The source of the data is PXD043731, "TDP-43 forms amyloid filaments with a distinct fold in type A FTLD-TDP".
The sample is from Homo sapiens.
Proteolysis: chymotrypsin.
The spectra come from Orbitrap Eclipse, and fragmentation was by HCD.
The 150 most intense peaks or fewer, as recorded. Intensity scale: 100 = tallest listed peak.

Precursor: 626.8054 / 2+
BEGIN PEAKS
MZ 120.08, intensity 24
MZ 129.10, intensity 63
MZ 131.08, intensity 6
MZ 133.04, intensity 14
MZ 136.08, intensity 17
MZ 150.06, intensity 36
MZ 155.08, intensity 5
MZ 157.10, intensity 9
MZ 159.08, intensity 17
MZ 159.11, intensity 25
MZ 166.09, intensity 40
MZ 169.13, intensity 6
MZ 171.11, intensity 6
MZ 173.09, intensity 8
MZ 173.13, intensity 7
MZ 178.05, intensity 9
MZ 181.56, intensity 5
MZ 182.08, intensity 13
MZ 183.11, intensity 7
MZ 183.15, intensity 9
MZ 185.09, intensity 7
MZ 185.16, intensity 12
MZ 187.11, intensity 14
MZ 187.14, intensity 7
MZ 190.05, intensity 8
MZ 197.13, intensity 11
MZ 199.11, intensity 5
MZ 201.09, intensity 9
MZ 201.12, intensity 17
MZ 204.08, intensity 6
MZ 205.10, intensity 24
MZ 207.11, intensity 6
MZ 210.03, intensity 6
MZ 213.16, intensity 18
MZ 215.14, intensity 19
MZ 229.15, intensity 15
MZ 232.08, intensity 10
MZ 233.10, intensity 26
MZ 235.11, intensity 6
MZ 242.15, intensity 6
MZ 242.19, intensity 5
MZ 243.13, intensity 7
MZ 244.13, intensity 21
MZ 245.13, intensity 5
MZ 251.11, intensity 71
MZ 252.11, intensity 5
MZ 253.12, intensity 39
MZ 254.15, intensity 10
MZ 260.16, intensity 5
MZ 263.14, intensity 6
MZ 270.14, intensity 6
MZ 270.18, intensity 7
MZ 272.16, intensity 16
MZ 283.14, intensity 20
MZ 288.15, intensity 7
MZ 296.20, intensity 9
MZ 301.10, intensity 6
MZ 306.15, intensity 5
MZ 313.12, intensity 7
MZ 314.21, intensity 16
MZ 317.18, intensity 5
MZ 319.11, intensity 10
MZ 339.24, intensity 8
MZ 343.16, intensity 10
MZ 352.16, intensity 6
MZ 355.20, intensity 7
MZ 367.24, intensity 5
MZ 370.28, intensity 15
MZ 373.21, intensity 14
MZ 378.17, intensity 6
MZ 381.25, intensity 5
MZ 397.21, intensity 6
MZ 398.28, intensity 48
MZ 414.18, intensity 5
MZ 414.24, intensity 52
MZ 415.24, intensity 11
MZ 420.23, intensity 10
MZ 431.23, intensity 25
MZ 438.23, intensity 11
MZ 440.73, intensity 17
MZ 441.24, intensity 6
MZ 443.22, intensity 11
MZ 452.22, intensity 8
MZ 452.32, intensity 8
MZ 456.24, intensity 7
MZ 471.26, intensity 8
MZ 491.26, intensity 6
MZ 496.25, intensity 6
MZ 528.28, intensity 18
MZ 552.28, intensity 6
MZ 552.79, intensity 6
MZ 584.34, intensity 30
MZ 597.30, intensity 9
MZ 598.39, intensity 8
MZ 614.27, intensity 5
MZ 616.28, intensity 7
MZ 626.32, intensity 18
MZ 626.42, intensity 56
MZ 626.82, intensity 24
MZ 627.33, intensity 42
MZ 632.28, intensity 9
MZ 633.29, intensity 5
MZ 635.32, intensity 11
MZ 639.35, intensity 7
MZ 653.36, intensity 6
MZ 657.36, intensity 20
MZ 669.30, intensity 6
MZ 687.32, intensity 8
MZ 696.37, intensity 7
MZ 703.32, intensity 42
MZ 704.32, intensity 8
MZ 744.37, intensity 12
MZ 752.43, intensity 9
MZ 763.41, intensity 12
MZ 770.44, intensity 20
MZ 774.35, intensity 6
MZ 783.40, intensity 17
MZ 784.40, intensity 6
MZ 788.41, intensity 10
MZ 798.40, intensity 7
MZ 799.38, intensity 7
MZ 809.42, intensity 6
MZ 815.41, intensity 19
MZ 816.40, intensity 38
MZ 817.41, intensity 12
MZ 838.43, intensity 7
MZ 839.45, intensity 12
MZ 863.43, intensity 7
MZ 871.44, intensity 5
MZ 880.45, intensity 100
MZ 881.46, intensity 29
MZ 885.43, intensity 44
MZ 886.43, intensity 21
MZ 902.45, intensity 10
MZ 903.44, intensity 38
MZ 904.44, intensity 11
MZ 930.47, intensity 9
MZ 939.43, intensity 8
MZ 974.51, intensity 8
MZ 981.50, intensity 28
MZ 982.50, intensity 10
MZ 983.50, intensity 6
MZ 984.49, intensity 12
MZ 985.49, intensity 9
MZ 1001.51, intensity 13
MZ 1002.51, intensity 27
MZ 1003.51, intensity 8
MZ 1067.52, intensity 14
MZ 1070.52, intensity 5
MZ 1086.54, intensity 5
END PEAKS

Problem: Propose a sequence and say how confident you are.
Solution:
1. KGNMNSAISVTM, 99%

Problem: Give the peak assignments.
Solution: y1 150.06; y2 251.11; b6 632.28; b7 703.32; b7++ 352.16; b8 816.40; b9 903.44; b9++ 452.22; b10 1002.51; b11++ 552.28; y2-H2O 233.10; b3-NH3 283.14; b6-H2O 614.27; b7-H2O++ 343.16; b8-H2O 798.40; b8-NH3 799.38; b9-H2O 885.43; b9-H2O++ 443.22; b10-H2O 984.49; b11-NH3 1086.54; a8 788.41; a10 974.51; SAI-H2O internal 254.15; SVT-H2O internal 270.14; SAI internal 272.16; SVT internal 288.15; y2 13C 252.11; b11++ 13C 552.79; b6 13C 633.29; b7 13C 704.32; b8 13C 817.41; b9-H2O 13C 886.43; b9 13C 904.44; b10-H2O 13C 985.49; b10 13C 1003.51

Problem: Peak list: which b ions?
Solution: b6, b7, b8, b9, b10 and b11.

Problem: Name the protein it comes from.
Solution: Dedicator of cytokinesis protein 9 (DOCK9, Q9BZ29), residues 183 to 194.

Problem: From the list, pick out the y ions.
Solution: y1 and y2.